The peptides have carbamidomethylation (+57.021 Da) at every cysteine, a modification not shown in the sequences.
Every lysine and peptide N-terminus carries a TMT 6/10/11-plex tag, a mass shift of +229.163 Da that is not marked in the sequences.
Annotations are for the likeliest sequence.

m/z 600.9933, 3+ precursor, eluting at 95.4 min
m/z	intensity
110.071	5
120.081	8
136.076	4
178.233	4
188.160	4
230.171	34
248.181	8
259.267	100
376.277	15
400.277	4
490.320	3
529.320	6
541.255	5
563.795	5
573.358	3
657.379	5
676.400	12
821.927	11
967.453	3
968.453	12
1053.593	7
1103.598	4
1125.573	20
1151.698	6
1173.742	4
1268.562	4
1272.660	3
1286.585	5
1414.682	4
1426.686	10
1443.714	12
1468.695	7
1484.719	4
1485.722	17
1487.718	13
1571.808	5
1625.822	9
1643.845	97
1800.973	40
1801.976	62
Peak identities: imm F = 120.081, tag ion = 230.171, y1 = 376.277, b2 = 400.277, y2 = 490.320, b3 = 529.320, y7-H2O++ = 563.795, b4 = 657.379, y3 = 676.400, b8 = 1125.573, y8 = 1272.660, precursor = 1800.973, precursor isotope = 1801.976
Peptide call: GIEQFLADWNK and a sodium ion in place of a proton (+21.982 Da), position not fixed by the fragments
How sure: 0.40
Next best: none close

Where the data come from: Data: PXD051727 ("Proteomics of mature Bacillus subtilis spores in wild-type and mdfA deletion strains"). Taxon: Bacillus subtilis PY79. Recorded for this sample: strain: PY79; material: mature spores; extract: high pH reversed-phase peptide fraction; fraction: 6. Peptides were produced with trypsin as the protease. Note that the instrument was Orbitrap Fusion.